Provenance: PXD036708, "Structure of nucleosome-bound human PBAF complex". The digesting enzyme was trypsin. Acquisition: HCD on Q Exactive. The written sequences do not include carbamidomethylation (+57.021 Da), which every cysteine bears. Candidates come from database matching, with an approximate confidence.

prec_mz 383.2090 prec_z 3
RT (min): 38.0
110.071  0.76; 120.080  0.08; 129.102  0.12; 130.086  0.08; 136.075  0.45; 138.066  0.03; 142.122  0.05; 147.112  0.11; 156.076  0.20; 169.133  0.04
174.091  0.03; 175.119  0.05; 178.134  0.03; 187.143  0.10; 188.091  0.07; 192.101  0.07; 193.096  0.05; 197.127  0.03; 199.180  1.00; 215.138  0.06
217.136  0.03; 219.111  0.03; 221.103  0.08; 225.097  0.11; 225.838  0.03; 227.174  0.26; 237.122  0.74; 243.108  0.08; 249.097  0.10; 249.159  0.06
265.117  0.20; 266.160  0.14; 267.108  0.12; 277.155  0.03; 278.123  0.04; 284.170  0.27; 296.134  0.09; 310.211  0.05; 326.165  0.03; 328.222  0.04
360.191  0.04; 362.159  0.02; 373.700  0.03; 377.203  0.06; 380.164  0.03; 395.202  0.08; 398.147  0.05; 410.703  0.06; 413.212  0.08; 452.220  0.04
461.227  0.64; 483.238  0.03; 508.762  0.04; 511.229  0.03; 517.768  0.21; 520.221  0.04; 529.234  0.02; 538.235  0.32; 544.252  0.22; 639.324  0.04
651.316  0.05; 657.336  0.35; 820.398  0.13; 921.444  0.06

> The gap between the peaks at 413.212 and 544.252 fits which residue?
Gap 131.040: methionine (M), residue mass 131.040.

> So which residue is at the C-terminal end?
K (lysine).

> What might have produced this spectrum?
1) LITYLMEHK - 99%

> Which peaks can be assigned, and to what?
a2 199.180
imm. H 110.071
int TY-28 237.122
y7^2 461.227
imm. Y 136.075
y5 657.336
y2 284.170
b2 227.174
y4 544.252
y8^2 517.768
int TY 265.117
y2-18 266.160
y6 820.398
y1-18 129.102
int EH 267.108
y1 147.112
int IT-28 187.143
int EH-18 249.097
y3 413.212
y1-17 130.086
y3-18 395.202
int YL-28 249.159
y7 921.444
int IT 215.138
y6^2 410.703
p-18^3 377.203
b3-18 310.211
int MEH 398.147
b3 328.222
y8-18^2 508.762
y7-18^2 452.220
y5-18 639.324
int IT-18 197.127
int YL 277.155
int LMEH 511.229

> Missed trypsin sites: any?
The peptide contains none.